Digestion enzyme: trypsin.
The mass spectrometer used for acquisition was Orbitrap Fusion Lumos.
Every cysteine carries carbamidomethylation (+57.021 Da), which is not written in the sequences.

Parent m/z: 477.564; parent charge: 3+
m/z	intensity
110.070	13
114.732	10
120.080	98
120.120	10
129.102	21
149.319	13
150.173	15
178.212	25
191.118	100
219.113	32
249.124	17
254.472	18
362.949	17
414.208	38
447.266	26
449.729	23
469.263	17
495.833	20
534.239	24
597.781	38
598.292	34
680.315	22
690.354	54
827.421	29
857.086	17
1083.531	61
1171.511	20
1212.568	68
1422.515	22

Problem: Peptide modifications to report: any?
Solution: No, nothing to report.

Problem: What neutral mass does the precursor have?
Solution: Result 1429.670 Da; calc: (m/z − 1.00728) × 3.

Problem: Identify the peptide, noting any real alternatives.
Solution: {"AFEGQAHGADRSGK": "very high, 99%"}

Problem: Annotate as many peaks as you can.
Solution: immonium H (110.07); immonium F (120.08); y1-H2O (129.10); a2 (191.12); b2 (219.11); y8^2+ (414.21); y4 (447.27); y9^2+ (449.73); y12-H2O^2+ (597.78); y13^2+ (680.32); y7 (690.35); y8 (827.42); y11 (1083.53); y12 (1212.57)

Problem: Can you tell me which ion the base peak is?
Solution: m/z 191.118 represents a2, namely the first 2 residues (AF), charge 1+, minus CO.

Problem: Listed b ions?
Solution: b2.

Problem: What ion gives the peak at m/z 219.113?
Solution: That's b2 at m/z 219.113, in other words the first 2 residues (AF), charge 1+.

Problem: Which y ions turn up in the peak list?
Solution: y4, y7, y8, y9, y11, y12 and y13.